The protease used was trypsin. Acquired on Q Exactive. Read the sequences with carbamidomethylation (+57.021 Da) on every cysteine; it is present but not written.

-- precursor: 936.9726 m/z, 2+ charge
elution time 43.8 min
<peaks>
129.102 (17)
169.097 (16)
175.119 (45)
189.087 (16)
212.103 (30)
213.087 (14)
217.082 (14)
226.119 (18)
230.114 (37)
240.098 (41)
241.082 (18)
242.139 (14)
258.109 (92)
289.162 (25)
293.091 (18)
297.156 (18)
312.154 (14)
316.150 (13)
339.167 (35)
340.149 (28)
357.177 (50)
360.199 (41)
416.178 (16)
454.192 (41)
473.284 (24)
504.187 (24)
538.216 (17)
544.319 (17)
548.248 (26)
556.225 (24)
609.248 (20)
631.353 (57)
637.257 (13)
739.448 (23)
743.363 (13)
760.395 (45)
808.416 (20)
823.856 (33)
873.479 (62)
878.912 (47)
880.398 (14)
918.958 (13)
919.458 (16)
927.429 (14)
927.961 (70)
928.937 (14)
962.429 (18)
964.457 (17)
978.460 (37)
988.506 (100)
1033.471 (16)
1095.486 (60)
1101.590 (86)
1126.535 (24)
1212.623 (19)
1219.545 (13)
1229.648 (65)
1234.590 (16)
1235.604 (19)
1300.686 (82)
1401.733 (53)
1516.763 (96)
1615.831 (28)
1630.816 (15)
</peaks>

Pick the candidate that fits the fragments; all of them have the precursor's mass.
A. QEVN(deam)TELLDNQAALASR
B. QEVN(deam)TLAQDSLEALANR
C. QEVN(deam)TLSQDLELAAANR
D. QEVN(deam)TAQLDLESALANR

Select D (QEVN(deam)TAQLDLESALANR). Number of matched b and y ions: 8 for A, 14 for B, 10 for C and 18 for D.

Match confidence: secure, 99%
Labelled peaks: y1 +R = 175.12, y2 +N = 289.16, y3 +A = 360.20, y4 +L = 473.28, y5 +A = 544.32, y6 +S = 631.35, y7 +E = 760.40, y8 +L = 873.48, y9 +D = 988.51, y10 +L = 1101.59, y11 +Q = 1229.65, y12 +A = 1300.69, y13 +T = 1401.73, y14 +N(deam) = 1516.76, y15 +V = 1615.83, y15(2+) = 808.42, b2 +QE = 258.11, b3 +V = 357.18, y7-NH3 = 743.36, y11-NH3 = 1212.62, b2-H2O = 240.10, b2-NH3 = 241.08, b3-H2O = 339.17, b3-NH3 = 340.15, b4-H2O = 454.19, b5-NH3 = 556.23, a2 = 230.11, precursor-H2O(2+) = 927.96, internal N(deam)T-CO = 189.09, internal N(deam)T = 217.08, internal VN(deam)T = 316.15, internal N(deam)TAQ = 416.18